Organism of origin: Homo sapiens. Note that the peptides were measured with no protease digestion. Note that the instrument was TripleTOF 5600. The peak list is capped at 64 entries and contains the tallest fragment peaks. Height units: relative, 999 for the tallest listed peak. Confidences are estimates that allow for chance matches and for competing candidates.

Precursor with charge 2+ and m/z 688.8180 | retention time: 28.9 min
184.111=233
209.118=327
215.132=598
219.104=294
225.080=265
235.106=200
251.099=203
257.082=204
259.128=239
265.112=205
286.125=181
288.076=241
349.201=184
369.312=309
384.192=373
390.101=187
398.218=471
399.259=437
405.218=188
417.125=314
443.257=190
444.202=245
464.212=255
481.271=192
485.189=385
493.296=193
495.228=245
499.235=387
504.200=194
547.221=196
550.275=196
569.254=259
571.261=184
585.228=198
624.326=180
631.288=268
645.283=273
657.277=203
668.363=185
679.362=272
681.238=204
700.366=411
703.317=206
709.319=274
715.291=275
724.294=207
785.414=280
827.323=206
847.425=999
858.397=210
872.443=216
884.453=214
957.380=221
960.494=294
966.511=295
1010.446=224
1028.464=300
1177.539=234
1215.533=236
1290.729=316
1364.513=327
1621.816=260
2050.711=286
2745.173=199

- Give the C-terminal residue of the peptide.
  Lysine, written K.

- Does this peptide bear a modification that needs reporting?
  No modification to report.

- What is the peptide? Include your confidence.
  DGDEIFHVDMAK (prob. 99%)

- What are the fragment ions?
  y3+ 349.201
y4+ 464.212
y6+ 700.366
y7+ 847.425
y8+ 960.494
y11++ 631.288
b3+ 288.076
b4+ 417.125
b9+ 1028.464
b9-H2O+ 1010.446
int. IFH 398.218
int. FHVD 499.235

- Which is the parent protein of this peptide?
  HLA class II histocompatibility antigen, DR alpha chain (HLA-DRA, P01903), residues 52 to 63.

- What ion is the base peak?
  Peak m/z 847.425 -> y7+: the last 7 residues (FHVDMAK), charge 1+.